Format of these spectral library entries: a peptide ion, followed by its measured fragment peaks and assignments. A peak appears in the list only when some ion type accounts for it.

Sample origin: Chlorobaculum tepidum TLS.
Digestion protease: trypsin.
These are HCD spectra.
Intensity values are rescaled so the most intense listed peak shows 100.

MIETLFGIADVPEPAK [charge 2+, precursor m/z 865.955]
productMz 187.072 | I 19 | annotation internal AD
productMz 199.107 | I 13 | annotation internal PE-CO
productMz 217.137 | I 76 | annotation a2
productMz 227.102 | I 12 | annotation internal PE
productMz 245.131 | I 31 | annotation b2
productMz 315.203 | I 100 | annotation y3
productMz 326.171 | I 21 | annotation internal VPE
productMz 426.234 | I 14 | annotation y4-H2O
productMz 457.210 | I 22 | annotation b4-H2O
productMz 475.225 | I 23 | annotation b4
productMz 541.299 | I 89 | annotation y5
productMz 640.369 | I 34 | annotation y6
productMz 826.432 | I 27 | annotation y8
productMz 996.533 | I 57 | annotation y10
productMz 1143.603 | I 34 | annotation y11
productMz 1357.723 | I 15 | annotation y13
How sure: 99%

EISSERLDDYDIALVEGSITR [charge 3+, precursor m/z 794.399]
productMz 185.128 | I 13 | annotation internal IA
productMz 185.165 | I 8 | annotation internal LV-CO
productMz 201.123 | I 17 | annotation internal IS
productMz 213.159 | I 7 | annotation internal LV
productMz 215.139 | I 28 | annotation a2
productMz 229.118 | I 10 | annotation internal LD
productMz 243.133 | I 7 | annotation b2
productMz 259.140 | I 11 | annotation y2-NH3
productMz 276.167 | I 7 | annotation y2
productMz 279.097 | I 8 | annotation internal DY
productMz 387.186 | I 6 | annotation internal EGSI
productMz 476.281 | I 7 | annotation y4
productMz 533.304 | I 65 | annotation y5
productMz 662.288 | I 11 | annotation b11++
productMz 662.347 | I 74 | annotation y6
productMz 743.397 | I 7 | annotation y7-H2O
productMz 761.415 | I 68 | annotation y7
productMz 797.416 | I 6 | annotation b7-H2O
productMz 874.499 | I 63 | annotation y8
productMz 945.534 | I 37 | annotation y9
productMz 1027.473 | I 12 | annotation b9-H2O
productMz 1045.473 | I 15 | annotation b9
productMz 1070.033 | I 10 | annotation y19++
productMz 1305.565 | I 18 | annotation b11-H2O
productMz 1323.569 | I 100 | annotation b11
productMz 1479.695 | I 7 | annotation a13
productMz 1507.688 | I 30 | annotation b13
How sure: 99%